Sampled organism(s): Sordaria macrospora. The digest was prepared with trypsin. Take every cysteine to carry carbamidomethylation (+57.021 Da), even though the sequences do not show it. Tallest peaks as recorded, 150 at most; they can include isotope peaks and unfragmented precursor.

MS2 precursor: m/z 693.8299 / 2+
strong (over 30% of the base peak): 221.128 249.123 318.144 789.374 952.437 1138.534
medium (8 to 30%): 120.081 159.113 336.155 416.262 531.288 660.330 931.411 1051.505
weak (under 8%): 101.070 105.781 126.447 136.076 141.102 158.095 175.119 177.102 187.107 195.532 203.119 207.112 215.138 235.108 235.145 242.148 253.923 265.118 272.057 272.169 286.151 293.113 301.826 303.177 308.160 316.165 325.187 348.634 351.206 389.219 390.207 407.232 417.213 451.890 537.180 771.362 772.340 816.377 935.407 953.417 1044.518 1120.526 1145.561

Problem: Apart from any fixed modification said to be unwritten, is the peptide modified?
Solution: Negative.

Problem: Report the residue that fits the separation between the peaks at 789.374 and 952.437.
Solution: gap=163.063; residue=tyrosine (Y); residue mass=163.063

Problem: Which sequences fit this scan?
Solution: TFSVYEEDLQR (confidence 99%)

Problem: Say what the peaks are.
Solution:
| m/z | ion |
|---|---|
| 175.119 | y1+ |
| 303.177 | y2+ |
| 416.262 | y3+ |
| 531.288 | y4+ |
| 660.330 | y5+ |
| 789.374 | y6+ |
| 952.437 | y7+ |
| 1051.505 | y8+ |
| 1138.534 | y9+ |
| 249.123 | b2+ |
| 336.155 | b3+ |
| 158.095 | y1-NH3+ |
| 286.151 | y2-NH3+ |
| 771.362 | y6-H2O+ |
| 772.340 | y6-NH3+ |
| 935.407 | y7-NH3+ |
| 1120.526 | y9-H2O+ |
| 318.144 | b3-H2O+ |
| 417.213 | b4-H2O+ |
| 221.128 | a2+ |
| 308.160 | a3+ |
| 159.113 | SV-CO internal |
| 187.107 | SV internal |
| 207.112 | FS-CO internal |
| 235.108 | FS internal |
| 242.148 | LQ internal |
| 265.118 | YE-CO internal |
| 293.113 | YE internal |
| 537.180 | YEED internal |
| 101.070 | immonium Q |
| 120.081 | immonium F |
| 136.076 | immonium Y |